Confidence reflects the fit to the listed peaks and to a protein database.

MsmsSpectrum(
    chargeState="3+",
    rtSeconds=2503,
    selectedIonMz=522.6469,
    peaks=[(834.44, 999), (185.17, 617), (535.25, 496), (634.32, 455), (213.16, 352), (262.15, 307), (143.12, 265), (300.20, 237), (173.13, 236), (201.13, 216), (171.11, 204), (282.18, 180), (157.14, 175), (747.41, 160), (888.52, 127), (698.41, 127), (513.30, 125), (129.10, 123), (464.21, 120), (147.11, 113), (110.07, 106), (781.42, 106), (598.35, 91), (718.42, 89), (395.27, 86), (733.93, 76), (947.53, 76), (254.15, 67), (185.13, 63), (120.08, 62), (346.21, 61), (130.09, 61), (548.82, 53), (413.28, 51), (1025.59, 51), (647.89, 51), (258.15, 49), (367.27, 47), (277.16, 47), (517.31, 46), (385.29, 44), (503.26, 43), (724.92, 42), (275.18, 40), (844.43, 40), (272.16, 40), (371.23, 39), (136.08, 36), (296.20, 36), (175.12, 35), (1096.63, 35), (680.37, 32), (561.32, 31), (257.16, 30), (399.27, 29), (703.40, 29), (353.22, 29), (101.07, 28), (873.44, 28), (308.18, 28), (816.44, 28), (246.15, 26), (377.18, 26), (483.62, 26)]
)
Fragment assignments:
ion	m/z
a2	143.12
internal-TVV	300.20
b2	171.11
internal-TVV-H2O	282.18
y9	888.52
y14²⁺	698.41
y10²⁺	513.30
y1-H2O	129.10
y1	147.11
immonium H	110.07
y12²⁺	598.35
y7	718.42
y15²⁺	733.93
b3-H2O	254.15
y3	346.21
y1-NH3	130.09
y11²⁺	548.82
y10	1025.59
y13²⁺	647.89
y2-NH3	258.15
y15-H2O²⁺	724.92
y2	275.18
b3	272.16
b4	371.23
y11	1096.63
y2-H2O	257.16
b4-H2O	353.22
immonium Q	101.07
internal-VAH	308.18
Sequences that fit: {"VATVVAHGISATLAQK": "very high, 99%"}
Elemental formula: C69H120N20O21 | Precursor mass error: +16.1 ppm | Intensity explained: 33% | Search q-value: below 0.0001 | From protein: Phosphoribosylamine--glycine ligase (purD, A0AB35FZ96) | Taxon: Leuconostoc gelidum | Measured neutral mass: 1564.919 Da | Stretches of unproven order: G8-I9, S10-L13

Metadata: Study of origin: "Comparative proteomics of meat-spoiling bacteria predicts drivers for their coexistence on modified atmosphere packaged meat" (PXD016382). Sample conditions: material: bacterial cells; medium: meat simulation medium; time: exponential growth phase. Digestion was done with trypsin. Fragment spectra were generated by HCD and measured on Q Exactive HF-X.